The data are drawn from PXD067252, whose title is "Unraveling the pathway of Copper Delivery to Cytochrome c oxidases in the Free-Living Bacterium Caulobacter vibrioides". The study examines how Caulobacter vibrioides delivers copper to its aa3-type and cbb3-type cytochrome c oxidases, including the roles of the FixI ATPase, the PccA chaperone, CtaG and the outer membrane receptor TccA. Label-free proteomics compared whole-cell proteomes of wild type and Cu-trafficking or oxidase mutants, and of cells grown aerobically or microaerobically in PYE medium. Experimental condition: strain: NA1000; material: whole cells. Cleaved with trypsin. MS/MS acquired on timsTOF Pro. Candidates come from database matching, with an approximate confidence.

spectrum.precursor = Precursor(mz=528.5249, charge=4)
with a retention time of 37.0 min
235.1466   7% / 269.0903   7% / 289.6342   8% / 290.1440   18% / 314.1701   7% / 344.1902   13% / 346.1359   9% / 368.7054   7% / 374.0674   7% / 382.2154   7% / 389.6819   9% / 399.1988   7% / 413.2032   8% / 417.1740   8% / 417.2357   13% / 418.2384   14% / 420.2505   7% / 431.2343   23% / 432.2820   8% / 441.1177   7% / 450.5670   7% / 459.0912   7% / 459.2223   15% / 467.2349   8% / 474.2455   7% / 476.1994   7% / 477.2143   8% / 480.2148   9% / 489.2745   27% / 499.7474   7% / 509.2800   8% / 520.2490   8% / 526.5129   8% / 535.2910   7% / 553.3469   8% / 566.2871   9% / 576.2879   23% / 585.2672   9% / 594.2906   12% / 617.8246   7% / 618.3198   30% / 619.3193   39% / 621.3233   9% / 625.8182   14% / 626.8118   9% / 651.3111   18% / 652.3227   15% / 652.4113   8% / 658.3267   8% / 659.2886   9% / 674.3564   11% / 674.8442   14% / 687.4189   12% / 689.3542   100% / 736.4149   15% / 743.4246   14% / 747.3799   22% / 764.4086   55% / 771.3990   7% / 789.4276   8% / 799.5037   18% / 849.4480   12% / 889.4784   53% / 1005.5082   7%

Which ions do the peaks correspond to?
290.1440 is y2 +DR; 418.2384 is y3 +K; 489.2745 is y4 +A; 618.3198 is y5 +E; 689.3542 is y6 +A; 889.4784 is y8 +TV; 576.2879 is y10²⁺ +FD; 625.8182 is y11²⁺ +V; 674.3564 is y12²⁺ +P; 594.2906 is b6; 651.3111 is b7 +G; 764.4086 is b8 +L; 431.2343 is b9²⁺ +P; 747.3799 is b15²⁺; 771.3990 is y7-NH3; 459.2223 is int. PVFD

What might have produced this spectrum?
- GGQTHIGLPVFDTVAEAKDR [99%]